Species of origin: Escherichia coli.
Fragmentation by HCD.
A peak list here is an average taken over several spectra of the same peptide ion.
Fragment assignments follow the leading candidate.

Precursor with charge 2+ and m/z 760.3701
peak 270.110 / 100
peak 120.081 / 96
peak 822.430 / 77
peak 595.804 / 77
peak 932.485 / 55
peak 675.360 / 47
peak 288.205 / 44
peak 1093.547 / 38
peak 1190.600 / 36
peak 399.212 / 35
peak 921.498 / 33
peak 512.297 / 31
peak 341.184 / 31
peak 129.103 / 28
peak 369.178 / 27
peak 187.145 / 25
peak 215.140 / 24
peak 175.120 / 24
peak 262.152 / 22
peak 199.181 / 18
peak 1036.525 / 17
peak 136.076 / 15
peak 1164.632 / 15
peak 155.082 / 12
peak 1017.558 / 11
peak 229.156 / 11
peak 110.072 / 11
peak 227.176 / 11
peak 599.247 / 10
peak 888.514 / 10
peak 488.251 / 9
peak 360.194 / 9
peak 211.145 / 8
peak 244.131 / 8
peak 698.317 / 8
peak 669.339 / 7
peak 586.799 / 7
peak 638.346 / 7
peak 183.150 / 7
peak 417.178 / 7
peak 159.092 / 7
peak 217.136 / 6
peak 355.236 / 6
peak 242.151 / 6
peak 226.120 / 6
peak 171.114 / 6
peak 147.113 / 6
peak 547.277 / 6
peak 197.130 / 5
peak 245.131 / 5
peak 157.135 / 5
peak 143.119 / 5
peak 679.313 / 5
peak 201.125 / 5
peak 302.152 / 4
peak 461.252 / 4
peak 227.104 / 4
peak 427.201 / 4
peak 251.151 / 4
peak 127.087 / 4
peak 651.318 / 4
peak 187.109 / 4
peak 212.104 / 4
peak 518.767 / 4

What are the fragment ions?
175.120 = y_1+ +R, 262.152 = y_2+ +S, 399.212 = y_3+ +H, 512.297 = y_4+ +L, 675.360 = y_5+ +Y, 822.430 = y_6+ +F, 921.498 = y_7+ +V, 461.252 = y_7++, 1036.525 = y_8+ +D, 518.767 = y_8++, 1093.547 = y_9+ +G, 547.277 = y_9++, 1190.600 = y_10+ +P, 595.804 = y_10++, 669.339 = y_11++ +F, 427.201 = b_4+, 599.247 = b_6+ +GD, 698.317 = b_7+ +V, 586.799 = y_10-H2O++, 155.082 = a_2+, 302.152 = a_3+, 217.136 = FP-CO internal, 245.131 = FP internal, 251.151 = LH internal, 270.110 = PGD internal, 369.178 = PGDV internal, 417.178 = FPGD internal, 679.313 = PGDVFY internal, 110.072 = imm(H), 120.081 = imm(F), 136.076 = imm(Y)

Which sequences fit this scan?
E[Glu->pyro-Glu]AFPGDVFYLHSR
Assignment confidence: firm

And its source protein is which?
ATP synthase subunit alpha (atpA, P0ABB0), residues 284 to 296.

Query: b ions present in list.
b4, b6 and b7.